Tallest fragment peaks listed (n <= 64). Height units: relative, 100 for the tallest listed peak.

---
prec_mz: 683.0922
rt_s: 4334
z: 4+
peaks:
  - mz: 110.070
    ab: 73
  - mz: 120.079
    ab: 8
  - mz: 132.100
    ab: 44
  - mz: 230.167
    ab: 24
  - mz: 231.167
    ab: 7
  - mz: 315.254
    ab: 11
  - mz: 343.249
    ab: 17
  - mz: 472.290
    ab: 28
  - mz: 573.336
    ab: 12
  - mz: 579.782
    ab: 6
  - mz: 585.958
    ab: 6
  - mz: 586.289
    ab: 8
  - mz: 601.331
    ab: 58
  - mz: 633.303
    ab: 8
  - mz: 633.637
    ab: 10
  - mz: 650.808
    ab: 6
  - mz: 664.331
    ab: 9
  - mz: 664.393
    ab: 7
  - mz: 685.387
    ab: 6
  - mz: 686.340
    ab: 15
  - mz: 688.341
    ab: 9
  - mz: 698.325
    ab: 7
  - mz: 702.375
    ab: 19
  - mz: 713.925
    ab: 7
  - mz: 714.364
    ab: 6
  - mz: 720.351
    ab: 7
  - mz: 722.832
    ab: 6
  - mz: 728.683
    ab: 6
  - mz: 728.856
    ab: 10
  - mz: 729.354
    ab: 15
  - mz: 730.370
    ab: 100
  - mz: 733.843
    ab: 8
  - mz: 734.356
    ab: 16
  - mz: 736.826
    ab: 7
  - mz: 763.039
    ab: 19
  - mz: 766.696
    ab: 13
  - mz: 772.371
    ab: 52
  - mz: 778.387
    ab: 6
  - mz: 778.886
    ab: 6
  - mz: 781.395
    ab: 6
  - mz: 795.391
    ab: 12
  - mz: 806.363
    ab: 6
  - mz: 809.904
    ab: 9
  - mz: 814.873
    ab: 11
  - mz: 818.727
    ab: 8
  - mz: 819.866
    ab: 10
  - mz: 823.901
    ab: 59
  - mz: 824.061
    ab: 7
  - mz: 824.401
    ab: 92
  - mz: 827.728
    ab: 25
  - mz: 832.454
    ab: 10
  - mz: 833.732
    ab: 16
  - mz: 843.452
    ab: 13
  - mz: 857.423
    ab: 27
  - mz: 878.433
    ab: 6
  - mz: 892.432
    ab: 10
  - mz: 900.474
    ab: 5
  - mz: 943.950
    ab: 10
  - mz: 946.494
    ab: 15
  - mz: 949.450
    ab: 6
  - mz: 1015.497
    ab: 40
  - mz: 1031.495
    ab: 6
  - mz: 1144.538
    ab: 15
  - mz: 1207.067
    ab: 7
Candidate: [TMT6plex]-IEEELGDEARFAGHNFRNPSVL (confidence 0.99)
Modifications: a TMT 6/10/11-plex tag on the N-terminus
Chemical formula: C117[13C]4H186N33[15N]O38
Monoisotopic mass: 2728.3772 Da
Mass error: -13.7 ppm
Explained intensity: 73%
Organism: Mus musculus
Measured neutral mass: 2728.340 Da
Order taken from the database: A9-R10, F11-A12, P19-S20
Peak assignments:
imm H	110.070
imm F	120.079
y(1)	132.100
whole tag	230.167
y(2)	231.167
a(1)	315.254
b(1)	343.249
b(2)	472.290
a(3)	573.336
b(3)	601.331
b(15)^3	633.303
b(15)^3 13C	633.637
y(6)	685.387
b(10)^2	686.340
a(4)	702.375
b(4)	730.370
b(17)^3	734.356
b(18)^3	772.371
b(12)^2	795.391
b(13)^2	823.901
b(13)^2 13C	824.401
y(7)	832.454
b(20)^3	833.732
b(5)	843.452
b(14)^2	892.432
b(6)	900.474
y(17)^2	943.950
y(8)	946.494
b(15)^2	949.450
b(7)	1015.497
b(8)	1144.538

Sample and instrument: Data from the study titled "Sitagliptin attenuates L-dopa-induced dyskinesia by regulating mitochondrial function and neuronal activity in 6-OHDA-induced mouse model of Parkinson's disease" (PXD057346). Biological source: Mus musculus. Sample conditions: run type: fraction series; material: striatum; mixed conditions: vehicle + L-dopa and sitagliptin + L-dopa; fraction: fraction 09. The peptides come from proteins digested with trypsin. Fragmentation was carried out by HCD, with Orbitrap Exploris 240 as the instrument.